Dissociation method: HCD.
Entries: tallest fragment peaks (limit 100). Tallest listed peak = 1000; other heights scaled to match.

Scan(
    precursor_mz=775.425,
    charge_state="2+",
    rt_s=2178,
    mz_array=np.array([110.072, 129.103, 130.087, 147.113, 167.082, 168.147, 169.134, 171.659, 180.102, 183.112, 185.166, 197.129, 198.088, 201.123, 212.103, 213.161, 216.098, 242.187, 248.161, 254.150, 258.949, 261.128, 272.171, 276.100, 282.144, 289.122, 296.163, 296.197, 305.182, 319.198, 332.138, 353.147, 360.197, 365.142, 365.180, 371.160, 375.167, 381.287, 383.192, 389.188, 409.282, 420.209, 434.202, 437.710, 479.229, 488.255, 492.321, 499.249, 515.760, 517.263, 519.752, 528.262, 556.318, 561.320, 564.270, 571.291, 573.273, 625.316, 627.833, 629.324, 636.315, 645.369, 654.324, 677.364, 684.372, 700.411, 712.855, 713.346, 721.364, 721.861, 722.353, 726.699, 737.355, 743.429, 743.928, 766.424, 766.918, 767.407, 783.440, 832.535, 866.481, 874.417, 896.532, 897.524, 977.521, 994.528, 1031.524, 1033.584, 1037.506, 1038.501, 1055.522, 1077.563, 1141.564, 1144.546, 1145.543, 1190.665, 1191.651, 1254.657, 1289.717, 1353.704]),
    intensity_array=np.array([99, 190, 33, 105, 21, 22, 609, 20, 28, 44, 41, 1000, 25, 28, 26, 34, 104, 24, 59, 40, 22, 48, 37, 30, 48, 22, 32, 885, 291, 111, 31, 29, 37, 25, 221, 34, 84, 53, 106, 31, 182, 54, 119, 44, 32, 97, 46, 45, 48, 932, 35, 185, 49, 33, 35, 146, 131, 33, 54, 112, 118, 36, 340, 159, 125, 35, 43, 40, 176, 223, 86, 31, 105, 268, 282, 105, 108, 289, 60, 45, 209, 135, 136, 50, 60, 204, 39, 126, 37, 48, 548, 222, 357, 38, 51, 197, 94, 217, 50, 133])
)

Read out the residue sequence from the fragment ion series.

Since the precursor at m/z 775.425 has charge 2+, its neutral mass is 1548.835 Da.

Starting from water plus a proton (19.018), the y series reads from the C-terminus:
y1 147.113: +128.095 = K
y2 248.161: +101.048 = T
y3 305.182: +57.021 = G
y4 420.209: +115.027 = D
y5 517.263: +97.054 = P
y6 654.324: +137.061 = H
y7 767.407: +113.083 = L/I
y8 866.481: +99.074 = V
y9 994.528: +128.047 = Q
y10 1141.564: +147.036 = M(+15.99)
y11 1254.657: +113.093 = L/I
MH+ exceeds the last y ion by 295.19, corresponding to an unread stretch

In the b series, reading runs from the N-terminus and begins at a proton (1.007):
b2 197.129: +196.122 = maybe P + V; order not shown
b3 296.197: +99.068 = V
b4 409.282: +113.085 = L/I
b5 556.318: +147.036 = M(+15.99)
b6 684.372: +128.054 = Q
b7 783.440: +99.068 = V
b8 896.532: +113.092 = L/I
b9 1033.584: +137.052 = H

Together the steps give [gap 196.122]VLM(ox)QVLHPDGTK, with each open stretch written as its mass. L stands for leucine or isoleucine, which have the same mass.

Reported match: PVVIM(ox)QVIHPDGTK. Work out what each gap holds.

196.122 Da is PV, whose residues add up to 196.121.
Its calculated mass is 1548.833 Da, and the precursor gives 1548.835.

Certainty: 99%
Peaks accounted for: y1 at 147.113; y2 at 248.161; y3 at 305.182; y4 at 420.209; y5 at 517.263; y6 at 654.324; y7 at 767.407; y8 at 866.481; y9 at 994.528; y10 at 1141.564; y10^2 at 571.291; y11 at 1254.657; y11^2 at 627.833; y12 at 1353.704; y12^2 at 677.364; b2 at 197.129; b3 at 296.197; b4 at 409.282; b5 at 556.318; b6 at 684.372; b7 at 783.440; b8 at 896.532; b9 at 1033.584; y1-H2O at 129.103; y1-NH3 at 130.087; y5-H2O at 499.249; y6-H2O at 636.315; y9-NH3 at 977.521; y10-CH4SO at 1077.563; y12-CH4SO at 1289.717; y12-CH4SO^2 at 645.369; b5-CH4SO at 492.321; b8-CH4SO at 832.535; a2 at 169.134; a4 at 381.287; precursor-CH4SO^2 at 743.429; precursor-H2O^2 at 766.424; precursor-NH3^2 at 766.918; internal-VI-CO at 185.166; internal-VI at 213.161; internal-IM(ox) at 261.128; internal-M(ox)Q at 276.100; internal-VIM(ox) at 360.197; internal-PDGT at 371.160; internal-IM(ox)Q at 389.188; internal-VIM(ox)Q at 488.255; imm. H at 110.072; precursor-CH4SO^2 isotope at 743.928